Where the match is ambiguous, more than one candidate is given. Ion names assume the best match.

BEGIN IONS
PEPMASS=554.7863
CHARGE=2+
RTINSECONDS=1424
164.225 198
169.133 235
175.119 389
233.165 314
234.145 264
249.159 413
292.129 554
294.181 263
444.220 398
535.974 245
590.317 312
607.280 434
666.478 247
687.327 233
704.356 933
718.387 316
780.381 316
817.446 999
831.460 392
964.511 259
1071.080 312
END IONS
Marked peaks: y2 +SK 234.145, y5 +NEL 590.317, y6 +N 704.356, y7 +L 817.446, y8 +F 964.511, b3 +SGF 292.129, y6-NH3 687.327
Candidate sequences:
1. SGFLNNELSK, probability 0.99
Mods: none
Calculated mass: 1107.5560 Da
Mass error: +1.8 ppm
Matched intensity: 44%
Bonds covered: 5 of 9
Order not fixed by the main ion series: S1-G2, N6-L8, S9-K10

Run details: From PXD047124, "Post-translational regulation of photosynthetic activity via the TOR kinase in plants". The sample was sourced from Nicotiana benthamiana. The sample: material: leaf; treatment: biotin labelling; extract: streptavidin enrichment of biotinylated proteins. Proteins were cut into peptides with trypsin. Fragment spectra were generated by HCD and measured on Q Exactive.